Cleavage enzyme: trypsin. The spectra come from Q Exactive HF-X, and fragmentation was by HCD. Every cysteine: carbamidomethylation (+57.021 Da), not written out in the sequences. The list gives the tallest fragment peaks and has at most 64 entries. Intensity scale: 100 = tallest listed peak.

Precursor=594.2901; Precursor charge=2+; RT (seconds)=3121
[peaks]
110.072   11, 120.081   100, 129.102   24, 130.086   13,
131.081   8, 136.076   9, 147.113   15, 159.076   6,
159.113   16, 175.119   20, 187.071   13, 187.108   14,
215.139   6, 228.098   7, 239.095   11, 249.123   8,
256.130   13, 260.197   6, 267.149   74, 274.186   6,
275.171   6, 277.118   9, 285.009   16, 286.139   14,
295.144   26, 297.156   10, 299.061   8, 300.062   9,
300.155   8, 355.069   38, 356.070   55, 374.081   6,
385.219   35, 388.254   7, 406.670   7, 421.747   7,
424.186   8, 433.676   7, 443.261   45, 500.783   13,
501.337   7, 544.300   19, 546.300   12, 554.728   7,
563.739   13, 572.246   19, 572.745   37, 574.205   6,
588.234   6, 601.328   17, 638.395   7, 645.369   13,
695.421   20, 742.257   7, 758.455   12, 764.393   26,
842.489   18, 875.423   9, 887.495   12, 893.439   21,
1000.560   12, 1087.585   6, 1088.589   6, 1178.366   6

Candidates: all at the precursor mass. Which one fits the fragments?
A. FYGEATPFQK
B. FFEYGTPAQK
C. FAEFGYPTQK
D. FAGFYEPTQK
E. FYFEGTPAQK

It's B: FFEYGTPAQK. b and y ions that find a matching peak: 2 for A, 8 for B, 2 for C, 2 for D and 5 for E.

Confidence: 99%
Explained peaks: y1 (147.113), y2 (275.171), y4 (443.261), y6 (601.328), y7 (764.393), y8 (893.439), b2 (295.144), b3 (424.186), y1-H2O (129.102), y1-NH3 (130.086), y8-H2O (875.423), a2 (267.149), int. GTP (256.130), int. PAQ (297.156), F immonium (120.081), Y immonium (136.076)
Another precursor seems to contribute: VSSAFGHIQIK (2+), giving b2 (187.108), y2 (260.197), y3 (388.254), y4 (501.337), y5 (638.395), y6 (695.421), y7 (842.489), y9 (1000.560), y10 (1087.585)